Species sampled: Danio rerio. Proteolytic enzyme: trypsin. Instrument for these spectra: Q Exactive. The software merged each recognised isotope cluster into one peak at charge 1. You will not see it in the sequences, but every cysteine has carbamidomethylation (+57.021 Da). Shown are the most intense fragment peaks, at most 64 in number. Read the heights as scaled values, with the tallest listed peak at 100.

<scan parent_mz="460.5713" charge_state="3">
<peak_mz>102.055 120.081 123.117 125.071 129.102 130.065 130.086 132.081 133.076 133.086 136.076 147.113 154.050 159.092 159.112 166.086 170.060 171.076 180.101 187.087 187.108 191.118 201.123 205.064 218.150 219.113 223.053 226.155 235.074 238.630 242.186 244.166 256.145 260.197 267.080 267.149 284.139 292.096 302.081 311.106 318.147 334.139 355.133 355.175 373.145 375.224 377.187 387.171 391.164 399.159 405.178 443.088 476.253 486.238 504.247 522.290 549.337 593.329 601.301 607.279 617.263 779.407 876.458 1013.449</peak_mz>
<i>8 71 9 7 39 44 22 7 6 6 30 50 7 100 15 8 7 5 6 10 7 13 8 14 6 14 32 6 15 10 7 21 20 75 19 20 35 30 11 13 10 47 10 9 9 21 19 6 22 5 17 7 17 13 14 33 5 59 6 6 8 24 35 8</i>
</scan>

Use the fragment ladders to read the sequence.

The uncharged mass of the precursor at m/z 460.5713 (3+) is 1378.692 Da.

y series, read from the C-terminus, beginning at water plus a proton (19.018):
y1 147.113: +128.095 = K
y2 260.197: +113.084 = L/I
y3 375.224: +115.027 = D
y4 522.290: +147.066 = F
y5 593.329: +71.039 = A
y6 779.407: +186.078 = W
y7 876.458: +97.051 = P
What is left from the last y ion to MH+: 503.24 = a gap, not read here

Here is the b series, read from the N-terminus and starting from a proton (1.007):
b2 187.108: +186.101 = a mass that would fit S + V
b3 334.139: +147.031 = M(+15.99)
b4 391.164: +57.025 = G
b5 504.247: +113.083 = L/I
b6 601.301: +97.054 = P

These singly charged ions give only part of the sequence: (186.101 Da)M[+15.9949]GLPWAFDLK. Read L as L or I.

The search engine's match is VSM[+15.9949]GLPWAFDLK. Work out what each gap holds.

VS weighs 186.100, for the gap of 186.101.
Total: 1378.696 Da calculated, 1378.692 Da from the precursor.

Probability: 99%
Ions assigned: 120.081 F immonium; 129.102 y1-H2O+; 130.086 y1-NH3+; 147.113 y1+; 159.092 W immonium; 159.112 a2+; 187.108 b2+; 191.118 int. AF-CO; 205.064 int. M[+15.9949]G; 219.113 int. AF; 235.074 int. SM[+15.9949]; 242.186 y2-H2O+; 256.145 int. PW-CO; 260.197 y2+; 284.139 int. PW; 292.096 int. SM[+15.9949]G; 318.147 int. M[+15.9949]GL; 334.139 b3+; 355.175 int. PWA; 375.224 y3+; 391.164 b4+; 405.178 int. SM[+15.9949]GL; 476.253 a5+; 486.238 b5-H2O+; 504.247 b5+; 522.290 y4+; 593.329 y5+; 601.301 b6+; 779.407 y6+; 876.458 y7+